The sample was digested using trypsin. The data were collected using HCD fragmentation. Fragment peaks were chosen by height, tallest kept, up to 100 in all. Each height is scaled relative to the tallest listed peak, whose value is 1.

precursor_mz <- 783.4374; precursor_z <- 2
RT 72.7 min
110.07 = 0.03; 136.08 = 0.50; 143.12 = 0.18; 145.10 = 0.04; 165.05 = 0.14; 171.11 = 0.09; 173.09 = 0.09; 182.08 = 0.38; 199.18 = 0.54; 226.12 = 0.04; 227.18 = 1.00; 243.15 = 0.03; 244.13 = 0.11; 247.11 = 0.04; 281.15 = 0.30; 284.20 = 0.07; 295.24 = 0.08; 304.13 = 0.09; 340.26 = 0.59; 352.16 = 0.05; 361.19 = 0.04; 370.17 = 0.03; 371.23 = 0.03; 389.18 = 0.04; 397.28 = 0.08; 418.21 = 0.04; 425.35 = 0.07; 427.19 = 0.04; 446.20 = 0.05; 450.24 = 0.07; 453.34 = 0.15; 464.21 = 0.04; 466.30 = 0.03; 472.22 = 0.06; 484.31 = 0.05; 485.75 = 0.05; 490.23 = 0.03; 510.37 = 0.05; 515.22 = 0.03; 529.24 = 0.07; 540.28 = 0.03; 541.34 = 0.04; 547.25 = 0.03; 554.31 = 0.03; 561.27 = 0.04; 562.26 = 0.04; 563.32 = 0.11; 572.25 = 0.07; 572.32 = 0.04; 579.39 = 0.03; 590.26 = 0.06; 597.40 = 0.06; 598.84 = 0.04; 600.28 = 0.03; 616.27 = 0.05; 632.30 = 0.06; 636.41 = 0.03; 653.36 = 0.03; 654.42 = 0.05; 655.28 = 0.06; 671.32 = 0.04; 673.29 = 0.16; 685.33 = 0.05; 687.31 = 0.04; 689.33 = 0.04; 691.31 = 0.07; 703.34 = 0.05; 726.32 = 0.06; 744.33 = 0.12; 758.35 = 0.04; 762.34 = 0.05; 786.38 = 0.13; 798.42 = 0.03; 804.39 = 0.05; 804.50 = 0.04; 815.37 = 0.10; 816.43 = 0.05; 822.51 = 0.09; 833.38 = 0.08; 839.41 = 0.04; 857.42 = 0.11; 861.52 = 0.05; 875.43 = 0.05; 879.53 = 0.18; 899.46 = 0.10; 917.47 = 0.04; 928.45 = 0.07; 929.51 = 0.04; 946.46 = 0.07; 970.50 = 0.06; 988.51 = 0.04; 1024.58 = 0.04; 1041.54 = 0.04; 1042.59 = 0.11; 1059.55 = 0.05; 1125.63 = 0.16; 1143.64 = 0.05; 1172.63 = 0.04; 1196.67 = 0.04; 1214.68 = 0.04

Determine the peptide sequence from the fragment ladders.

At charge 2+, a precursor m/z of 783.4374 gives a neutral mass of 1564.860 Da.

Beginning at a proton (1.007), read the b ions from the N-terminus:
b2 227.18: +226.17 = tentatively L/I + L/I
b3 340.26: +113.08 = L/I
b4 453.34: +113.08 = L/I
b5 510.37: +57.03 = G
b6 597.40: +87.03 = S
b7 654.42: +57.02 = G
b9 822.51: +168.09 = a gap consistent with A + P
b10 879.53: +57.02 = G
b11 1042.59: +163.06 = Y
b12 1143.64: +101.05 = T
b13 1214.68: +71.04 = A
Gap from the last b ion to MH+ - H2O: 333.18 = an unresolved gap

The steps fix [gap 226.17]LLGSG[gap 168.09]GYTA[gap 333.18], where a mass stands for residues that they leave open. Leu and Ile weigh the same, so both are written L.

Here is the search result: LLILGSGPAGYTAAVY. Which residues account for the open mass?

LL accounts for the 226.17 gap (calc. 226.168).
PA accounts for the 168.09 gap (calc. 168.090).
AVY accounts for the 333.18 gap (calc. 333.169).
Calculated mass 1564.850 Da; observed 1564.860 Da.

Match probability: 0.99
Identified fragments: 182.08 [y1]; 281.15 [y2]; 227.18 [b2]; 340.26 [b3]; 453.34 [b4]; 510.37 [b5]; 597.40 [b6]; 654.42 [b7]; 822.51 [b9]; 879.53 [b10]; 1042.59 [b11]; 1143.64 [b12]; 1214.68 [b13]; 579.39 [b6-H2O]; 636.41 [b7-H2O]; 804.50 [b9-H2O]; 861.52 [b10-H2O]; 1024.58 [b11-H2O]; 1125.63 [b12-H2O]; 1196.67 [b13-H2O]; 199.18 [a2]; 425.35 [a4]; 143.12 [int. LG-CO]; 145.10 [int. TA-CO]; 171.11 [int. LG]; 173.09 [int. TA]; 226.12 [int. GPA]; 244.13 [int. TAA]; 284.20 [int. ILG]; 371.23 [int. ILGS]; 389.18 [int. PAGY]; 397.28 [int. LILG]; 490.23 [int. PAGYT]; 561.27 [int. PAGYTA]; 136.08 [Imm-Y]